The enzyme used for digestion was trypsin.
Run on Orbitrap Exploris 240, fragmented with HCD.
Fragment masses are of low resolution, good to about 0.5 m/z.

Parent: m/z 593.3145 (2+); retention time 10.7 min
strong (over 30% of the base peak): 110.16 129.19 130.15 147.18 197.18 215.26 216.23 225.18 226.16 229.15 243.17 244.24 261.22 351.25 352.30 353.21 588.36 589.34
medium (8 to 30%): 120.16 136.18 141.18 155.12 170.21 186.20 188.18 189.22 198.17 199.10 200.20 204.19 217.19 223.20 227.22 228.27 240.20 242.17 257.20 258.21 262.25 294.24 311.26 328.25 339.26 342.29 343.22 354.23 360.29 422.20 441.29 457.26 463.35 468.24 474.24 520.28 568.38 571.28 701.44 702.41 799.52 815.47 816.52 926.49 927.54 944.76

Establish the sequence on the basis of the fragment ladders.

The neutral mass calculated from the precursor m/z 593.3145 and charge 2+ is 1184.614 Da.

y ions: C-terminus first, starting mass water plus a proton (19.018):
y1 147.18: +128.16 = K/Q
y2 261.22: +114.04 = N
y3 360.29: +99.07 = V
y4 474.24: +113.95 = N
y5 588.36: +114.12 = N
y6 701.44: +113.08 = L/I
y7 815.47: +114.03 = N
Whole peptide (MH+) minus the last y ion: 370.15 = unidentified residues

Reading, N- to C-terminus: [gap 370.15]NLNNVN(K/Q) (unresolved stretches are given as masses). Any L could be I.

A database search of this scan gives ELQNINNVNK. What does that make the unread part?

ELQ weighs 370.185, for the gap of 370.15.
The whole peptide comes to 1184.615 Da, against 1184.614 measured.

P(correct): 99%
Peak identities: 147.18 = y1+ +K | 261.22 = y2+ +N | 360.29 = y3+ +V | 474.24 = y4+ +N | 588.36 = y5+ +N | 701.44 = y6+ +I | 351.25 = y6++ | 815.47 = y7+ +N | 243.17 = b2+ +EL | 129.19 = y1-H2O+ | 342.29 = y3-H2O+ | 571.28 = y5-NH3+ | 926.49 = y8-NH3+ | 225.18 = b2-H2O+ | 468.24 = b4-NH3+ | 215.26 = a2+ | 343.22 = a3+ or y3-NH3+ | 457.26 = a4+ or y4-NH3+